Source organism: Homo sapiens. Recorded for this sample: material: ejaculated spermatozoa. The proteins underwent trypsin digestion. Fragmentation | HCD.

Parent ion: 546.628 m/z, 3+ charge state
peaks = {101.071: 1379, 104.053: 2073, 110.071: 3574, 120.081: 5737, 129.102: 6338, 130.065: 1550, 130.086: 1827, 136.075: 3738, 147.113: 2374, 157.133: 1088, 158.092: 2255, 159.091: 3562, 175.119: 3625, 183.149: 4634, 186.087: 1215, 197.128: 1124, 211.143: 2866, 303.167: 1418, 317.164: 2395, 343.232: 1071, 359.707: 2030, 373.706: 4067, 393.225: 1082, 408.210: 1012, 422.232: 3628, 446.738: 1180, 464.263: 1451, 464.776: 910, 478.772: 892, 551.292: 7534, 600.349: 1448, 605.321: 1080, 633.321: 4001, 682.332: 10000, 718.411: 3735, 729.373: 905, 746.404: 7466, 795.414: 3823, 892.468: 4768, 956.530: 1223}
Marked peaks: y1 (175.119) | y3 (393.225) | y4 (464.263) | y5 (551.292) | y6 (682.332) | y7 (795.414) | y8 (892.468) | y8²⁺ (446.738) | b3 (408.210) | b6 (633.321) | b6²⁺ (317.164) | b7 (746.404) | b7²⁺ (373.706) | b8²⁺ (422.232) | b9²⁺ (478.772) | y1-NH3 (158.092) | b7-NH3 (729.373) | a6 (605.321) | a7 (718.411) | int. LP-CO (183.149) | int. LP (211.143) | M immonium (104.053) | H immonium (110.071) | F immonium (120.081)
Leading candidate: NHRPGALPLMSAFAR
Assignment confidence: secure, 99%
PTMs: none
Molecular formula: C72H116N24O18S
Monoisotopic mass: 1636.8620 Da
Backbone bonds with an ion: 9 of 14
Protein: T-box transcription factor TBX1 (TBX1, O43435)
Protein positions: 306-320
Organism: Homo sapiens
Precursor neutral mass: 1636.862 Da